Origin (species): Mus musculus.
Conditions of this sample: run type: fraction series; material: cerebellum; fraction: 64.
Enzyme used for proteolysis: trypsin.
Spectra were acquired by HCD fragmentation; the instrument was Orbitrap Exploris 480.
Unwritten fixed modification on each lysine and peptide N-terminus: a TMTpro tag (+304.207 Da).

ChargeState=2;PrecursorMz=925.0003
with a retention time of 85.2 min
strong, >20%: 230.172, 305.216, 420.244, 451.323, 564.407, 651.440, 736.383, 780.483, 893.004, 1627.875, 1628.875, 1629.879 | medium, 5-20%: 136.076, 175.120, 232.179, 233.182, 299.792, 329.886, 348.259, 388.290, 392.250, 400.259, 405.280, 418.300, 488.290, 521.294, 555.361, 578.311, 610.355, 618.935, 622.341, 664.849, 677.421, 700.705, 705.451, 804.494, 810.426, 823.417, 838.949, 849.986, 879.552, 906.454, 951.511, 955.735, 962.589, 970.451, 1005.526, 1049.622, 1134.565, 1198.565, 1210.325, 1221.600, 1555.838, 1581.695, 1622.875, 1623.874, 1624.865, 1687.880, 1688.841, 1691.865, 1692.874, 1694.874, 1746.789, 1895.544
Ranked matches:
#1 DTTNSM(+15.99)VESIK (0.99)
Mods: oxidation on M6 | Elemental formula: C65[13C]14H135N15[15N]4O28S | Calculated mass: 1847.9796 Da | Mass error: +3.5 ppm | Cleavages seen: 10 of 10 | From protein: Oxysterol-binding protein-related protein 9 (Osbpl9, A2A8Z1) | Taxon: Mus musculus | Measured neutral mass: 1847.986 Da
Peak annotations: 305.22 tag ion, 392.25 a1, 420.24 b1, 451.32 y1, 521.29 b2, 564.41 y2, 622.34 b3, 651.44 y3, 736.38 b4, 780.48 y4, 823.42 b5, 879.55 y5, 893.00 parent-CH4SO^2, 906.45 b6-CH4SO, 962.59 y6-CH4SO, 970.45 b6, 1005.53 b7-CH4SO, 1049.62 y7-CH4SO, 1134.57 b8-CH4SO, 1198.57 b8, 1221.60 b9-CH4SO